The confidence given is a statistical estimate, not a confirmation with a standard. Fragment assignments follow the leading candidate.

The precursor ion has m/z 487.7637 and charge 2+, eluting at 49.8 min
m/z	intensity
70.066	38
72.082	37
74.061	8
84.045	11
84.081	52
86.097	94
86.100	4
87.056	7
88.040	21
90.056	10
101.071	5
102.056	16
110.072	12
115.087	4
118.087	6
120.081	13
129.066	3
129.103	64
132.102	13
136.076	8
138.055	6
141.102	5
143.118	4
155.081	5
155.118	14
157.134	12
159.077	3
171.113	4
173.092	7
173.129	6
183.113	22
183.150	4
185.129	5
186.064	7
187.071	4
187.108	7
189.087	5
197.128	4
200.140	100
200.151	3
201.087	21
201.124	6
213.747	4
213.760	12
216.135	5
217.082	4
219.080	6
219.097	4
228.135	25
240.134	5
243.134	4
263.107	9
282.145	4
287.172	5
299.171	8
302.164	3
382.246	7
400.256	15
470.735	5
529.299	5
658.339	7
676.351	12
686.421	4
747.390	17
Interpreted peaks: 90.056 (y1+), 219.097 (y2+), 676.351 (y6+), 747.390 (y7+), 228.135 (b2+), 299.171 (b3+), 201.087 (y2-H2O+), 658.339 (y6-H2O+), 282.145 (b3-NH3+), 101.071 (a1+), 200.140 (a2+), 143.118 (int(VA-CO)), 157.134 (int(AL-CO)), 171.113 (int(VA)), 185.129 (int(AL)), 189.087 (int(SE-CO)), 216.135 (int(KS)), 217.082 (int(SE)), 400.256 (int(ALKS)), 72.082 (V immonium), 84.045 (E-H2O immonium), 84.081 (K-NH3 immonium), 86.097 (L/I immonium), 102.056 (E immonium)
Peptide call: QVALKSEEA
ID confidence: about even
Alternative assignments: NLASKIEEA [less likely]
More than one sequence is compatible with the scan.

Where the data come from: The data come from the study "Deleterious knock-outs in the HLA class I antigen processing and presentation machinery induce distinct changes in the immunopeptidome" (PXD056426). organism=Homo sapiens. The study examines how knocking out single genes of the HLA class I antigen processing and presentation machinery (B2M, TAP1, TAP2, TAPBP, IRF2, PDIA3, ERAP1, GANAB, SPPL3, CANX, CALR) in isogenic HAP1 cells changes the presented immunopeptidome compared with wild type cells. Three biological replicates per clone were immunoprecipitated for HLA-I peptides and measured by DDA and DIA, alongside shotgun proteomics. Digestion enzyme: none used. Setup: Q Exactive HF, HCD.